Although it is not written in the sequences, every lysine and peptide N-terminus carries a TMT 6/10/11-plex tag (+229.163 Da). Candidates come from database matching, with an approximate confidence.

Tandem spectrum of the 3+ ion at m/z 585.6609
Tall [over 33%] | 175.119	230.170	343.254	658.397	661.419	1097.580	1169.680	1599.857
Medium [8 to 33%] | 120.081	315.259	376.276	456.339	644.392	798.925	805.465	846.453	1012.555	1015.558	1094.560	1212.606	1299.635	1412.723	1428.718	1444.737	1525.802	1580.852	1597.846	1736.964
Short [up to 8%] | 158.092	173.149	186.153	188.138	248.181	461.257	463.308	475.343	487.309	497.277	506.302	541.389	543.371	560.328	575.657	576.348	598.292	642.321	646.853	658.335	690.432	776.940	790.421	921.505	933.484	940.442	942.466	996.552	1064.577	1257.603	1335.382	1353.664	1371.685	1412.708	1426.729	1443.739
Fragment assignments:
- y7, 1097.58
- b4, 658.40
- whole tag, 230.17
- y3, 661.42
- b1, 343.25
- y1, 175.12
- y10, 1412.72
- y9, 1299.64
- a1, 315.26
- b8, 1094.56
- imm. F, 120.08
- b2, 456.34
- b10, 1580.85
- y5-NH3, 846.45
- b5, 805.47
- y3-NH3, 644.39
- y8, 1212.61
- b3, 543.37
- y1-NH3, 158.09
- internal-KE, 487.31
- y6-NH3, 933.48
- internal-SDK, 560.33
- y8-NH3++, 598.29
Leading candidate: IISDFSSDKER - firm
Modifications: only the fixed ones; Calculated monoisotopic mass: 1753.9616 Da; Precursor mass error: -0.4 ppm; Share of listed intensity explained: 61%; Bond coverage: 7 of 10; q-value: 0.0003; From protein: Nesprin-2 (SYNE2, A0A8C0PFU1); Residues: 1143-1153; Observed mass: 1753.961 Da

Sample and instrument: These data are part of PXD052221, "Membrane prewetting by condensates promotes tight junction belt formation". In terms of species, the sample is from Canis lupus familiaris. Sample details: strain: MDCK-II. The proteins had been digested by trypsin. The instrument was Orbitrap Fusion Lumos.